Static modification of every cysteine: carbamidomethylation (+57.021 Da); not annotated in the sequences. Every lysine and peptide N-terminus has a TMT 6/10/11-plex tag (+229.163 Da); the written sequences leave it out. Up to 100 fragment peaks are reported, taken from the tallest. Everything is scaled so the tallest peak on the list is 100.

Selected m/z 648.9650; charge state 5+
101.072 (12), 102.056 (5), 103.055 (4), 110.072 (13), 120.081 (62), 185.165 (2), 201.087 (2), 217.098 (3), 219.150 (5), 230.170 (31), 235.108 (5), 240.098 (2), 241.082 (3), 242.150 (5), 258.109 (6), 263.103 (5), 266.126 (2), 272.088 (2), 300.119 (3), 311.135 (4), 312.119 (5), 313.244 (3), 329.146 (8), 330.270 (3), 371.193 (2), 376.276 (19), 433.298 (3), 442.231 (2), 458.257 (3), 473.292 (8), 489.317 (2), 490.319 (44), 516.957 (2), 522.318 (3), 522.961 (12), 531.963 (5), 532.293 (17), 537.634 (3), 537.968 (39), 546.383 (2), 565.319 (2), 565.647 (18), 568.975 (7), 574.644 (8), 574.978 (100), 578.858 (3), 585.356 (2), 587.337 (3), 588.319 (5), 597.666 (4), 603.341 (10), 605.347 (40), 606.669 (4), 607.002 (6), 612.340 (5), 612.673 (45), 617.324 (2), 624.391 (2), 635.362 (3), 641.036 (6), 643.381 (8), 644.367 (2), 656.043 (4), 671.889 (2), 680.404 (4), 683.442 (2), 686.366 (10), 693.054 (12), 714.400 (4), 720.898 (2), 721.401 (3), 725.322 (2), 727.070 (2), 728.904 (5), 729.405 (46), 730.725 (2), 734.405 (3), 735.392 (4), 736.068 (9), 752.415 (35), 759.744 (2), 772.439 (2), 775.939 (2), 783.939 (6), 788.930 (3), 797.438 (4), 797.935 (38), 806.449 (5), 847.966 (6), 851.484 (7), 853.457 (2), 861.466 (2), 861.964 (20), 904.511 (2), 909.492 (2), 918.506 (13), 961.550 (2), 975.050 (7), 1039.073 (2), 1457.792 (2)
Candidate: NNIDKLEGDHQLIQEALVFDNK, probability 99%
Modifications: only the fixed ones | Theoretical neutral mass: 3239.7759 Da | Intensity explained: 75% | Cleavages seen: 19 of 21 | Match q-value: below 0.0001 | Protein match: Alpha-actinin-2 (Actn2, Q9JI91) | Residues: 690-711 | Order not fixed by the main ion series: N1-N2, I3-D4
Annotation:
376.276 y1
490.319 y2
605.347 y3
752.415 y4
851.484 y5
458.257 b2
686.366 b4
522.318 b5(2+)
578.858 b6(2+)
643.381 b7(2+)
671.889 b8(2+)
1457.792 b9
729.405 b9(2+)
797.935 b10(2+)
532.293 b10(3+)
861.964 b11(2+)
574.978 b11(3+)
918.506 b12(2+)
612.673 b12(3+)
975.050 b13(2+)
1039.073 b14(2+)
693.054 b14(3+)
736.068 b15(3+)
759.744 b16(3+)
797.438 b17(3+)
473.292 y2-17
587.337 y3-18
588.319 y3-17
734.405 y4-18
735.392 y4-17
720.898 b9-17(2+)
788.930 b10-18(2+)
853.457 b11-17(2+)
201.087 internal-EA
235.108 internal-FD-28
240.098 internal-QE-18
242.150 internal-QL
258.109 internal-QE
263.103 internal-FD
266.126 internal-HQ
311.135 internal-QEA-18
329.146 internal-QEA
371.193 internal-IQE
442.231 internal-IQEA
101.072 immonium Q
102.056 immonium E
110.072 immonium H
120.081 immonium F
230.170 intact tag
721.401 b9-17(2+) M+1

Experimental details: Material from Mus musculus was analysed. The sample: material: skeletal muscle. Protease used: trypsin. Measured on Q Exactive HF.